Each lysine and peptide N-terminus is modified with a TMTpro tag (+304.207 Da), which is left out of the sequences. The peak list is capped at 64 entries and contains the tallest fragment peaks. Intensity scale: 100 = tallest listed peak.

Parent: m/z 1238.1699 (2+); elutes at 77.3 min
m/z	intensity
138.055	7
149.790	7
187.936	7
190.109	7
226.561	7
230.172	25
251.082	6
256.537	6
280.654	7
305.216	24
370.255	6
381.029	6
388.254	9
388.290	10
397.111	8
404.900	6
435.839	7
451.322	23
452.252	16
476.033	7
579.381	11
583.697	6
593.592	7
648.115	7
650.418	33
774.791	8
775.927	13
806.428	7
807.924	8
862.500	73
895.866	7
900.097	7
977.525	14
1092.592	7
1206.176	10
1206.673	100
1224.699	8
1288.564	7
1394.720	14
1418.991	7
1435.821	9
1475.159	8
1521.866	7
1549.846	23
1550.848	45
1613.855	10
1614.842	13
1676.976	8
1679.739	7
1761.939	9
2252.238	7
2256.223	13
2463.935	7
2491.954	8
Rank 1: M(+15.99)LGGEEEKDPDAQK
Conf.: 90%
Other contenders: n/a
Chemical formula: C87[13C]21H178N20[15N]6O36S; Calculated monoisotopic mass: 2474.3144 Da; Matched intensity: 32%; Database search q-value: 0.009; Observed mass: 2474.325 Da
Ions assigned:
138.055	7	none
149.790	7	none
187.936	7	none
190.109	7	none
226.561	7	none
230.172	25	none
251.082	6	none
256.537	6	none
280.654	7	none
305.216	24	intact tag
370.255	6	none
381.029	6	none
388.254	9	none
388.290	10	none
397.111	8	none
404.900	6	none
435.839	7	none
451.322	23	y1+
452.252	16	b1+
476.033	7	none
579.381	11	y2+
583.697	6	none
593.592	7	none
648.115	7	none
650.418	33	y3+
774.791	8	none
775.927	13	none
806.428	7	internal EEKD
807.924	8	none
862.500	73	y5+
895.866	7	none
900.097	7	none
977.525	14	y6+
1092.592	7	none
1206.176	10	prec-CH4SO++
1206.673	100	none
1224.699	8	none
1288.564	7	none
1394.720	14	none
1418.991	7	none
1435.821	9	none
1475.159	8	none
1521.866	7	none
1549.846	23	b9-CH4SO+
1550.848	45	none
1613.855	10	none
1614.842	13	none
1676.976	8	none
1679.739	7	none
1761.939	9	none
2252.238	7	none
2256.223	13	none
2463.935	7	none
2491.954	8	none

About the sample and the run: Organism: Mus musculus. Hippocampal tissue fractions run on short gels, in-gel trypsin digestion, TMT18-plex labelling, pooled, basic pH RP fractionation, nano C18 90 min gradient LC-MS/MS on Orbitrap Exploris 480, data-dependent HCD. Recorded for this sample: run type: fraction series; material: hippocampus; fraction: 40. The protease here was trypsin. The spectra come from Orbitrap Exploris 480, and fragmentation was by HCD.